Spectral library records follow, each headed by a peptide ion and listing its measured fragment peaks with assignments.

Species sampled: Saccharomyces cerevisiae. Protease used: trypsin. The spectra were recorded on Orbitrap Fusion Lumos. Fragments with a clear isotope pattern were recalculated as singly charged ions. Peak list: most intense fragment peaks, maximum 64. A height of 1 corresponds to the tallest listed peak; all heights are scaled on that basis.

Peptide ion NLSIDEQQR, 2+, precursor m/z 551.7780
183.11; 0.09 [int. LS-H2O]
185.09; 0.02
197.13; 0.02
200.13; 0.03
200.14; 0.49 [a2]
201.12; 0.04 [int. LS]
204.13; 0.02
211.11; 0.02 [b2-NH3]
212.07; 0.03
215.14; 0.03
217.13; 0.04
226.12; 0.02
228.13; 0.16 [b2]
229.09; 0.02
230.15; 0.02
235.12; 0.11
245.13; 0.03
258.15; 0.02
275.17; 0.02
276.13; 0.02
280.13; 0.02
291.17; 0.03
297.16; 0.06 [b3-H2O]
315.17; 0.03 [b3]
358.14; 0.02
362.73; 0.02
362.76; 0.02
364.18; 0.04
396.01; 0.02
431.24; 0.06 [y3]
459.80; 0.02
477.20; 0.02
483.19; 0.02
499.75; 0.02
510.27; 0.02
526.31; 0.03
533.27; 0.05
534.26; 0.03
536.27; 0.03
560.28; 0.13 [y4]
597.35; 0.05
619.34; 0.02
649.35; 0.02
657.29; 0.02 [y5-H2O]
674.50; 0.02
674.72; 0.02
675.31; 0.28 [y5]
688.32; 0.02
705.20; 0.02
716.24; 0.02
720.39; 0.08
744.42; 0.08
747.40; 0.03
788.39; 0.23 [y6]
856.44; 0.02
857.41; 0.03 [y7-H2O]
867.46; 0.10
873.46; 0.04
875.42; 1.00 [y7]
885.40; 0.02
955.46; 0.02
964.51; 0.23
998.49; 0.14
1083.56; 0.31
Est. probability: 0.99

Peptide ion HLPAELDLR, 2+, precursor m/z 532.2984
185.17; 0.01
187.14; 0.01
201.12; 0.01 [int. LD-CO]
206.13; 0.01
207.11; 0.02
223.16; 0.39 [a2]
229.12; 0.01 [int. LD]
234.12; 0.01
246.18; 0.01
251.15; 0.36 [b2]
276.16; 0.01
288.12; 0.02
288.20; 0.21 [y2]
298.14; 0.02 [int. PAE]
314.68; 0.01
318.18; 0.02
341.18; 0.01
411.23; 0.01 [int. LPAE]
489.28; 0.02
516.32; 0.02 [y4]
526.25; 0.05 [int. PAELD]
535.24; 0.02
539.33; 0.01
591.31; 0.02
620.32; 0.04
634.31; 0.01
686.37; 0.01
706.34; 0.04
716.39; 0.02 [y6]
733.40; 0.02
776.39; 0.02 [b7]
796.42; 0.02 [y7-NH3]
813.45; 1.00 [y7]
834.45; 0.02
853.41; 0.01
926.53; 0.05 [y8]
949.48; 0.02
1381.70; 0.02
1493.78; 0.01
Est. probability: 0.99

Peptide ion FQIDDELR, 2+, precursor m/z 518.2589
185.13; 0.10
185.16; 0.02
186.09; 0.02
187.14; 0.03
197.13; 0.05
199.14; 0.06
201.09; 0.08
215.14; 0.04 [int. EL-CO]
217.08; 0.01
225.10; 0.02
225.12; 0.01 [int. EL-H2O]
233.17; 0.04
235.12; 0.01
240.10; 0.06
241.08; 0.01
242.08; 0.05
242.15; 0.02 [int. QI]
243.13; 0.02 [int. EL]
244.17; 0.03
248.14; 0.02 [a2]
249.16; 0.04
256.17; 0.03
258.11; 0.06
259.11; 0.13 [b2-NH3]
272.17; 0.09
276.13; 0.29 [b2]
288.20; 0.12 [y2]
299.06; 0.05
314.17; 0.05
360.11; 0.02 [int. DDE]
371.19; 0.02
385.21; 0.02
389.22; 0.02 [b3]
409.23; 0.02
417.25; 0.10 [y3]
436.19; 0.01
455.18; 0.01
458.31; 0.03
473.19; 0.01 [int. IDDE]
487.32; 0.02
506.28; 0.27
532.27; 0.16 [y4]
558.36; 0.02
559.36; 0.06
593.28; 0.03
619.37; 0.06
629.29; 0.01 [y5-H2O]
630.28; 0.01 [y5-NH3]
647.30; 0.38 [y5]
721.43; 0.03
743.36; 0.02 [y6-NH3]
747.43; 0.05
760.39; 1.00 [y6]
834.46; 0.06
870.43; 0.14 [y7-H2O]
871.42; 0.28 [y7-NH3]
879.49; 0.03
888.44; 0.08 [y7]
891.48; 0.24
1016.53; 0.05
1035.53; 0.10
1054.55; 0.06
1154.60; 0.07
1253.67; 0.03
Est. probability: 0.99

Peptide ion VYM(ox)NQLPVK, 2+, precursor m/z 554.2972
186.09; 0.17
197.13; 0.11 [int. PV]
199.18; 0.16
215.14; 0.06
221.13; 0.07
226.12; 0.06
227.18; 0.06
230.08; 0.15
231.11; 0.07
235.11; 0.06
235.14; 0.82 [a2]
243.11; 0.08 [int. NQ]
244.13; 0.07
246.18; 0.08 [y2]
247.11; 0.06
253.13; 0.19
262.09; 0.07 [int. M(ox)N]
263.14; 0.19 [b2]
269.12; 0.30
287.14; 0.09
302.15; 0.07
309.18; 0.06
311.11; 0.09 [int. YM(ox)]
343.23; 0.95 [y3]
390.15; 0.17 [int. M(ox)NQ]
410.18; 0.06 [b3]
423.23; 0.07 [y7^2+]
426.24; 0.06
442.28; 0.09
450.23; 0.08
456.32; 0.26 [y4]
472.76; 0.13
503.23; 0.15 [int. M(ox)NQL]
536.32; 0.06
565.26; 0.17
578.30; 0.06
584.38; 0.10 [y5]
611.35; 0.33
665.33; 0.06
666.29; 0.08
675.35; 0.86
681.39; 0.07 [y6-NH3]
693.28; 0.11
698.42; 0.66 [y6]
754.44; 0.06
758.42; 0.08
765.37; 0.07 [b6]
766.38; 0.08
781.46; 0.61 [y7-CH4SO]
822.42; 0.20
828.44; 0.06
842.44; 0.12
845.46; 1.00 [y7]
859.47; 0.07
863.40; 0.07
874.45; 0.08
879.42; 0.10
880.42; 0.34
892.46; 0.10
894.43; 0.10
923.46; 0.16
944.52; 0.23 [y8-CH4SO]
993.51; 0.09
1008.52; 0.61 [y8]
Est. probability: 0.99